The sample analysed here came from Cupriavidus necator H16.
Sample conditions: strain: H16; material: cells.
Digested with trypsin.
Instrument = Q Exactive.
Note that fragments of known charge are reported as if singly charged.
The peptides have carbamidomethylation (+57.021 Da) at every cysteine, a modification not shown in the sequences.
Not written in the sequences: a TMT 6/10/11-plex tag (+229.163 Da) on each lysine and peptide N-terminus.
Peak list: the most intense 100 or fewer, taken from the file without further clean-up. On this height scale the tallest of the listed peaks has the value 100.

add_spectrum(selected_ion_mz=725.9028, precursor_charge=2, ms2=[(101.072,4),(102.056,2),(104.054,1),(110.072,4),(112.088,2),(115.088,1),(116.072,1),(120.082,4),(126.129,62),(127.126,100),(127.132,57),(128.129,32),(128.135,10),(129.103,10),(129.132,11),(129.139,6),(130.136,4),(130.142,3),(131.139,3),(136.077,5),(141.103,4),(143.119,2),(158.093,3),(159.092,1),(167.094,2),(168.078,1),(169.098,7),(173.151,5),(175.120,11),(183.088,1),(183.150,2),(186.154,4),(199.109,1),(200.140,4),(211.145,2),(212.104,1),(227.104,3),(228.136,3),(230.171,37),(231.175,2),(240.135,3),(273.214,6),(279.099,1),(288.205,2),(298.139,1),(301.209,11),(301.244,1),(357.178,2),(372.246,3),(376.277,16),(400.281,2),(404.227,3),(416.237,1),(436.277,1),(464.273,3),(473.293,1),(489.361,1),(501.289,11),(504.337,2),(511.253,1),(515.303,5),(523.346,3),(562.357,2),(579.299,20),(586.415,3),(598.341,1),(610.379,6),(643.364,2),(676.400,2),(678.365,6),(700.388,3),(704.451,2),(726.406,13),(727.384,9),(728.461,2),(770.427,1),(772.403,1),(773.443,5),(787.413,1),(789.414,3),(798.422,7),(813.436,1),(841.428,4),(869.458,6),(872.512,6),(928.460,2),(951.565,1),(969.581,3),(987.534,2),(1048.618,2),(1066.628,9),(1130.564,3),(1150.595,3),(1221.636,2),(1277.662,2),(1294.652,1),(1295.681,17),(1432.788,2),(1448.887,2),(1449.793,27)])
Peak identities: y1+ (376.277) | y2+ (523.346) | y3+ (610.379) | y4+ (773.443) | y5+ (872.512) | y6+ (987.534) | y7+ (1150.595) | b1+ (301.209) | b2+ (464.273) | b3+ (579.299) | b4+ (678.365) | b5+ (841.428) | b6+ (928.460) | a1+ (273.214) | a2+ (436.277) | a5+ (813.436) | imm. F (120.082) | imm. Y (136.077) | intact tag (230.171) | tag reporter (126.129) | tag reporter (127.126) | tag reporter (127.132) | tag reporter (128.129) | tag reporter (128.135) | tag reporter (129.132) | tag reporter (129.139) | tag reporter (130.136) | tag reporter (130.142) | tag reporter (131.139) | intact tag 13C (231.175)
Candidates: {"AYDVYSFK": 0.99}
PTMs: only the fixed ones; Theoretical neutral mass: 1449.7910 Da; Mass error: +0.1 ppm; Cleavages seen: 7 of 7; Taxon: Cupriavidus necator